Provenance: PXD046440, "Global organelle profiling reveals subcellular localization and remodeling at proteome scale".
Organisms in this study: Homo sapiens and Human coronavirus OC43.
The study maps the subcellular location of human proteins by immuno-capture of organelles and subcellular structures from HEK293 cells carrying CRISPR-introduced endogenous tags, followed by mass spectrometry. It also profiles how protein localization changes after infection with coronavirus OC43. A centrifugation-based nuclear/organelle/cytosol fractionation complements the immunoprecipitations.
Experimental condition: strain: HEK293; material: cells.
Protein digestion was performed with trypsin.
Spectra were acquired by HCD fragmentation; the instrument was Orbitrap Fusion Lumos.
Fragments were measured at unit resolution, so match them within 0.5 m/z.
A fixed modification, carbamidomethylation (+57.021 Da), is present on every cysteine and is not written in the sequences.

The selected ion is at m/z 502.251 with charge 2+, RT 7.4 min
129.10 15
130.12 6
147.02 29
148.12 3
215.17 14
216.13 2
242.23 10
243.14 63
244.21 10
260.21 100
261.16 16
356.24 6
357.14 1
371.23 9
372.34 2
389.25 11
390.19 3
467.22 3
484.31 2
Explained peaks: 147.02 -> y1 +K; 260.21 -> y2 +L; 389.25 -> y3 +E; 243.14 -> b2 +EI; 371.23 -> b3 +Q; 129.10 -> y1-H2O; 242.23 -> y2-H2O; 215.17 -> a2; 372.34 -> b3+i; 390.19 -> y3+i
Potential peptides:
1) EIQDEELK - firm
Modifications: none
Explained intensity: 84%
Backbone bonds with an ion: 5 of 7
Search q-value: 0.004
From protein: AP-5 complex subunit zeta-1 (AP5Z1, O43299)
Taxon: Homo sapiens